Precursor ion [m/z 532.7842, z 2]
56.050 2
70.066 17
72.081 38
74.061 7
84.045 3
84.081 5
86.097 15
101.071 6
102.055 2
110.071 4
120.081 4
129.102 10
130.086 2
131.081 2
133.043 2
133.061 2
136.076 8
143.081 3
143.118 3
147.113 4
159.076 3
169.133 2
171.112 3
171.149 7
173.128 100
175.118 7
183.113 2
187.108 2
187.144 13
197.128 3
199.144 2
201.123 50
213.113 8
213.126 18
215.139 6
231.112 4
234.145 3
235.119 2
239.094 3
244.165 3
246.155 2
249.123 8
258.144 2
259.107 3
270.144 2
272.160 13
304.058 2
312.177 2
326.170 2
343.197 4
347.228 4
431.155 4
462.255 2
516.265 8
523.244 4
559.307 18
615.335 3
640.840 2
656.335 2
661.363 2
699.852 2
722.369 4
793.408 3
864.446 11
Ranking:
1) TVAAYPDISK	firm
Modifications: none | Monoisotopic mass: 1063.5550 Da | Error: -1.1 ppm | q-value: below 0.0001 | Order taken from the database: T1-V2
Ion assignments: immonium P = 70.066; immonium V = 72.081; a1 = 74.061; immonium K-17 = 84.081; immonium L/I = 86.097; y1-18 = 129.102; y1-17 = 130.086; immonium Y = 136.076; int. AA = 143.081; int. VA-28 = 143.118; y1 = 147.113; int. VA = 171.112; a2 = 173.128; b2-18 = 183.113; b2 = 201.123; y2 = 234.145; a3 = 244.165; b3 = 272.160; int. PDI = 326.170; b4 = 343.197; y3 = 347.228; y4 = 462.255; y5 = 559.307; y6 = 722.369; y7 = 793.408; y8 = 864.446

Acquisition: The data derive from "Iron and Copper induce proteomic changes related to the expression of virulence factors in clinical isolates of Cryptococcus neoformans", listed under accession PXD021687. The sample was obtained from Cryptococcus neoformans VNI. Conditions of this sample: strain: clinical isolate 2807 (VNI); material: cytoplasmic protein extract of yeast cells; medium: minimal medium. Peptides were generated by digestion with trypsin. The instrument in this experiment was Q Exactive HF.